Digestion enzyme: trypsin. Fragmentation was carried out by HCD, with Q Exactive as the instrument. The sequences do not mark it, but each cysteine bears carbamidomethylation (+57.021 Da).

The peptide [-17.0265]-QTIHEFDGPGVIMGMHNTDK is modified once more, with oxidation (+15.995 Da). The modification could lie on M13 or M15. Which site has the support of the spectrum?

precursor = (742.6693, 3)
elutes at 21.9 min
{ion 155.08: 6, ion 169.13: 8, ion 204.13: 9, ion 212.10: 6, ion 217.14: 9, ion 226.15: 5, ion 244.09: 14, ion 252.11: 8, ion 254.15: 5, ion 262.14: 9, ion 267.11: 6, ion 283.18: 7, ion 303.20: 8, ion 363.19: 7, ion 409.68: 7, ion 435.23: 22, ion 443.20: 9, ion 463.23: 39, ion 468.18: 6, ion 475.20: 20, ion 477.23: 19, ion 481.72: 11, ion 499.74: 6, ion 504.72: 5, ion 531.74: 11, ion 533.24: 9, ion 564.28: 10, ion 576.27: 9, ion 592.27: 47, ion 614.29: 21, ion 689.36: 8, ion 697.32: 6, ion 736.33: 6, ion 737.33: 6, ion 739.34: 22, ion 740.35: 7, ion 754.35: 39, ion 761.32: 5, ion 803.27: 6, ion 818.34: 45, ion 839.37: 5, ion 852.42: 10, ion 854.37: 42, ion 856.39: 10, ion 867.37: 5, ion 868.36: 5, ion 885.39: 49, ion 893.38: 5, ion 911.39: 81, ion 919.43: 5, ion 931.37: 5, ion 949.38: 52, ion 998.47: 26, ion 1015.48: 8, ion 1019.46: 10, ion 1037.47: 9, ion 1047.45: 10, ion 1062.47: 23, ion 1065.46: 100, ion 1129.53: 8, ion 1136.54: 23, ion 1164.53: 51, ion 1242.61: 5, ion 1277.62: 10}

With the modification on M15 there is a fit to y7 2+ at 409.68, y6 at 761.32 and y7 at 818.34; with it on M13 there is not. Site = M15; peptide = [-17.0265]-QTIHEFDGPGVIMGM[+15.9949]HNTDK.

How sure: 99%
Fragment assignments: 262.14 -> y2, 363.19 -> y3, 477.23 -> y4, 614.29 -> y5, 761.32 -> y6, 818.34 -> y7, 409.68 -> y7 2+, 949.38 -> y8, 475.20 -> y8 2+, 1062.47 -> y9, 531.74 -> y9 2+, 463.23 -> b4, 592.27 -> b5, 739.34 -> b6, 854.37 -> b7, 911.39 -> b8, 504.72 -> b9 2+, 1065.46 -> b10, 533.24 -> b10 2+, 1164.53 -> b11, 1277.62 -> b12, 697.32 -> y6-CH4SO, 754.35 -> y7-CH4SO, 885.39 -> y8-CH4SO, 931.37 -> y8-H2O, 443.20 -> y8-CH4SO 2+, 998.47 -> y9-CH4SO, 499.74 -> y9-CH4SO 2+, 893.38 -> b8-H2O, 1047.45 -> b10-H2O, 435.23 -> a4, 564.28 -> a5, 1037.47 -> a10, 1136.54 -> a11, 155.08 -> GP internal, 212.10 -> GPG internal, 252.11 -> HN internal, 254.15 -> PGV internal, 267.11 -> HE internal, 468.18 -> HNTD internal